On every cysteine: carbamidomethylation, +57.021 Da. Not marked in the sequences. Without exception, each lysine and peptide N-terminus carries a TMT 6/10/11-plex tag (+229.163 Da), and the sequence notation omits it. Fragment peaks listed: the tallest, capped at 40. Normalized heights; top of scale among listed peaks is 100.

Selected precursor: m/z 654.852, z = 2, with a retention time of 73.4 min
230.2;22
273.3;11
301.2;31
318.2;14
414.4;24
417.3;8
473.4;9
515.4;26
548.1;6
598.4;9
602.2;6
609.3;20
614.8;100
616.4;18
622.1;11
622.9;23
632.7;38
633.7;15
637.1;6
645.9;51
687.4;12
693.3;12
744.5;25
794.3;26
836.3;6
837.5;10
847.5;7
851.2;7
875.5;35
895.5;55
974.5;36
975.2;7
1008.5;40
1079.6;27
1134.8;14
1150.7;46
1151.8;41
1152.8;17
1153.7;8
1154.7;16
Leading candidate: ALTTAGMVCR (prob. 0.99)
Mods: only the fixed ones | Elemental formula: C51[13C]4H98N15[15N]O16S2 | Share of listed intensity explained: 51% | Cleavages seen: 9 of 9 | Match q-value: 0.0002 | Protein match: F-box domain-containing protein (PAPYR_180, A0ABQ8UV29) | Taxon: Paratrimastix pyriformis | Precursor neutral mass: 1307.689 Da | Order taken from the database: none
Explained peaks: 895.5 is y8, 645.9 is prec-H2O 2+, 1008.5 is y9, 974.5 is b8, 875.5 is b7, 301.2 is b1, 794.3 is y7, 515.4 is b3, 744.5 is b6, 414.4 is b2, 616.4 is b4, 318.2 is y2-NH3, 1134.8 is b9, 693.3 is y6, 687.4 is b5, 273.3 is a1, 598.4 is b4-H2O, 417.3 is y3-NH3, 847.5 is a7

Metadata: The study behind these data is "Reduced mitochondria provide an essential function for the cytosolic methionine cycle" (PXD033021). Biological source: Paratrimastix pyriformis. The sample: material: cells; tmt channels: differential centrifugation subcellular fractions (LOPIT). Protease for the digest: trypsin. Fragmentation by CID; spectra measured on Orbitrap Fusion. MS2 resolution: low (0.5 m/z tolerance).